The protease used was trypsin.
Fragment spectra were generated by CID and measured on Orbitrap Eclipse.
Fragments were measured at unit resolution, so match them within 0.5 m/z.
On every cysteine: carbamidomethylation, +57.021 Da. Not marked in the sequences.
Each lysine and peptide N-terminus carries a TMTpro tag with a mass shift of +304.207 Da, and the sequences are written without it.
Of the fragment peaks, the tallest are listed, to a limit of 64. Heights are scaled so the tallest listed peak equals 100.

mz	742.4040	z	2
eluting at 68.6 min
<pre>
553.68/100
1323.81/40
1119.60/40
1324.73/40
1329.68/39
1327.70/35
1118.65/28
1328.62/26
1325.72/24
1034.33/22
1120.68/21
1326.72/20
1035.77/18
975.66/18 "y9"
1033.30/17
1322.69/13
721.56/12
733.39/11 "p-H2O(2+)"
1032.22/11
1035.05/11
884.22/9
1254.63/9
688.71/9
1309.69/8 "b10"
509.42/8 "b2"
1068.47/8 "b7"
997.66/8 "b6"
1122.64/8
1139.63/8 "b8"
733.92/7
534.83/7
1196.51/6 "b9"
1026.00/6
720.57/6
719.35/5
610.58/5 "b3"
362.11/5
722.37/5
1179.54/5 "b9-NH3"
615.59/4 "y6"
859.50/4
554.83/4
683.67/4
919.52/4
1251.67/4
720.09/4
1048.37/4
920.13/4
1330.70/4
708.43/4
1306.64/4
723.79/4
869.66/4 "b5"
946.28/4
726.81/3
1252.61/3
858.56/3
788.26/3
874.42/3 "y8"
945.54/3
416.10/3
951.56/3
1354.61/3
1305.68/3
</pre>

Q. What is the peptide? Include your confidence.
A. GFTMQQAAGLR, 0.99

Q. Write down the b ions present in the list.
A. b2, b3, b5, b6, b7, b8, b9 and b10.

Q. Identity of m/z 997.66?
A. For m/z 997.66, the assignment is b6: the first 6 residues (GFTMQQ), charge 1+.

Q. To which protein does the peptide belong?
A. Retinaldehyde-binding protein 1 (Rlbp1, Q9Z275), residues 206 to 216.

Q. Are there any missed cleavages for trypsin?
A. It has none.